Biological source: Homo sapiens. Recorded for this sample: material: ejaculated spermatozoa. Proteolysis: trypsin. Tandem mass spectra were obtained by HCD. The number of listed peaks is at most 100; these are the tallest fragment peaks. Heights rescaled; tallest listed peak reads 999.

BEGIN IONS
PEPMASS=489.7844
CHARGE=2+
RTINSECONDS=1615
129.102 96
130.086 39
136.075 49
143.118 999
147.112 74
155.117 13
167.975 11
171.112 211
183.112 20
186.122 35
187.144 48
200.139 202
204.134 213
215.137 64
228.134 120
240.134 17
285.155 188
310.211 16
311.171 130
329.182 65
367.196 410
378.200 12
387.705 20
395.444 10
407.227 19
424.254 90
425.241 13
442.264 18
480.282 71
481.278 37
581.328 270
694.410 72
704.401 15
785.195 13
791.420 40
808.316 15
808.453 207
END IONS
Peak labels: y1 +K (147.112), y2 +G (204.134), y3 +Y (367.196), y4 +I (480.282), y5 +T (581.328), y6 +I (694.410), y7 +N (808.453), b2 +GI (171.112), b3 +N (285.155), y1-H2O (129.102), y1-NH3 (130.086), y2-H2O (186.122), a2 (143.118), int(IT-CO) (187.144), int(IN-CO) (200.139), int(IT) (215.137), int(IN) (228.134), int(NIT-H2O) (311.171), int(NIT) (329.182), int(TIY) (378.200), int(INIT) (442.264), immonium Y (136.075)
Putative peptide: GINITIYGK [confident]
Calculated mass: 977.5546 Da
Precursor error: -0.3 ppm
Share of listed intensity explained: 91%
Protein match: EF-hand domain-containing protein 1 (EFHC1, Q5JVL4)
Position in protein: 171-179
Protein's organism: Homo sapiens
Residues whose order the peaks leave open: G1-I2